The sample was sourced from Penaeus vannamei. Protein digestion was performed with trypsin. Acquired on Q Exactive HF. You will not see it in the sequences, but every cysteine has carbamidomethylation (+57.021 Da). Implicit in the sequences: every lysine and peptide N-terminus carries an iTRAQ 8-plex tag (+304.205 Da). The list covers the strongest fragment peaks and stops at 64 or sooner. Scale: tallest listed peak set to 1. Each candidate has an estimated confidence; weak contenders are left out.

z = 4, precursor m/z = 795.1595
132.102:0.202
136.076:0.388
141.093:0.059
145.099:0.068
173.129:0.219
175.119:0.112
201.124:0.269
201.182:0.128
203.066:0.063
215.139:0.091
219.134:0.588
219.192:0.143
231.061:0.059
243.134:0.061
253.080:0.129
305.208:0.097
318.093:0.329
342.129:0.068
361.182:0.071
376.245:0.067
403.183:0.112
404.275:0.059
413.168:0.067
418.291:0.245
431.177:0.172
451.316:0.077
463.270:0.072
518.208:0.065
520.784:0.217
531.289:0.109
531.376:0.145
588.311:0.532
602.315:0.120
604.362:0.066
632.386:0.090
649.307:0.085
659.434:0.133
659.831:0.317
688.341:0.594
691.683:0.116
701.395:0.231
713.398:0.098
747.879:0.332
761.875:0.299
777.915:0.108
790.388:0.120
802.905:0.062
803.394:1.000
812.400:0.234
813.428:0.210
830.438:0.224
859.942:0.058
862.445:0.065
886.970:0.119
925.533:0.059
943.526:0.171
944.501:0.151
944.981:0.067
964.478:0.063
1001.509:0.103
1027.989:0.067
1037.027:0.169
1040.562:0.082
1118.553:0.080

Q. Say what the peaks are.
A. 136.076 [Imm-Y], 175.119 [y1+], 361.182 [y3+], 376.245 [b1+], 531.289 [y5+], 588.311 [y6+], 604.362 [b3+], 701.395 [y7+], 713.398 [b7++], 777.915 [b8++], 803.394 [y15-H2O++], 812.400 [y15++], 813.428 [b9++], 830.438 [y8+], 862.445 [b5+], 886.970 [b10++], 943.526 [y9+]

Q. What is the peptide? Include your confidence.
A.
1) ALDEEMKEAFNNAYLELGGLGER (very high, 99%)